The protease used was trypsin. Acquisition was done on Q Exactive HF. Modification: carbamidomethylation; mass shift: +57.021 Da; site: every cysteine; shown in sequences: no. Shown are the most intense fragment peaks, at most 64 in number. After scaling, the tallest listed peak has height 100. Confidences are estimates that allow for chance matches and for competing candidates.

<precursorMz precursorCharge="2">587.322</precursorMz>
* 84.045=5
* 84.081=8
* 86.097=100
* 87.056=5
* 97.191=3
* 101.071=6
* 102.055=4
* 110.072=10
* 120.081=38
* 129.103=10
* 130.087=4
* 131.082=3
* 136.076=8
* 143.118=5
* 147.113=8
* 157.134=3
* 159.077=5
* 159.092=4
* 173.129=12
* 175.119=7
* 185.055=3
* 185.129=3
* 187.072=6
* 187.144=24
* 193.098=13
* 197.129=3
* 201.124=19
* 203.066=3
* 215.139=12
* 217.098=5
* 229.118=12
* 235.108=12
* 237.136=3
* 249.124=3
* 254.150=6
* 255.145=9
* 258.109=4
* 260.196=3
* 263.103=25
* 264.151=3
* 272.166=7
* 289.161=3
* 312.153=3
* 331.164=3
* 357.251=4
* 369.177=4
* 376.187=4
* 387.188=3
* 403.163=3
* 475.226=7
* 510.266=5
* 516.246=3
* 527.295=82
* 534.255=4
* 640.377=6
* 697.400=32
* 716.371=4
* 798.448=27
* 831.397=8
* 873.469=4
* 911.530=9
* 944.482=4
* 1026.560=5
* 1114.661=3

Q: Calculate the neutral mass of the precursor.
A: Subtract 1.00728 from the m/z and multiply the result by 2: 1172.629 Da.

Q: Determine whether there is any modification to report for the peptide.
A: No modifications to list.

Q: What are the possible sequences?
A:
* FDLTGIPSAPR: very strong

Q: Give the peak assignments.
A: 86.097 = imm(L/I) | 120.081 = imm(F) | 131.082 = int(TG-CO) | 159.077 = int(TG) | 175.119 = y1 | 187.144 = int(LT-CO) | 197.129 = int(LT-H2O) | 215.139 = int(LT) | 235.108 = a2 | 255.145 = y2-NH3 | 263.103 = b2 | 264.151 = y5 2+ | 376.187 = b3 | 387.188 = int(DLTG) | 510.266 = y5-NH3 | 516.246 = b5-H2O | 527.295 = y5 | 534.255 = b5 | 640.377 = y6 | 697.400 = y7 | 798.448 = y8 | 911.530 = y9 | 1026.560 = y10
Probable second peptide in the scan: DLLDQIGEGGR (2+, m/z 586.80): 229.118 = b2 | 289.161 = y3 | 475.226 = y5 | 716.371 = y7 | 831.397 = y8 | 944.482 = y9